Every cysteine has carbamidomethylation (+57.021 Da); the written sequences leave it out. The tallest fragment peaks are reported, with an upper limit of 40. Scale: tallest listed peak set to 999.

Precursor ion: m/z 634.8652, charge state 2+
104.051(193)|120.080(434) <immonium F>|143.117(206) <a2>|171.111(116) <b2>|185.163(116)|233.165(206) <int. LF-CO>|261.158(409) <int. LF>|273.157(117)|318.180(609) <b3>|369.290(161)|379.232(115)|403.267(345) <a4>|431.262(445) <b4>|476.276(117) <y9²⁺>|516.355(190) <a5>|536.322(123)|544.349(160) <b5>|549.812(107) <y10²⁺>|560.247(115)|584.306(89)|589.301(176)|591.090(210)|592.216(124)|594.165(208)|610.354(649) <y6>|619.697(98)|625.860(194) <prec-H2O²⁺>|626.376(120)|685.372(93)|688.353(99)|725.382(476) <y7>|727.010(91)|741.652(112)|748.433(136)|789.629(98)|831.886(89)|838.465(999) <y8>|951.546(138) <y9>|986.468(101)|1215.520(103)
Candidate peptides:
  GLFIIDPN[-17.0265]GVIK, probability 0.35
Precursor neutral mass: 1267.716 Da

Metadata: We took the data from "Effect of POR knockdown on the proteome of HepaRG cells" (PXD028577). Sample from Homo sapiens. The sample: strain: HepaRG; material: differentiated HepaRG cells. Proteolytic enzyme: trypsin. The instrument in this experiment was 6550 iFunnel Q-TOF LC/MS.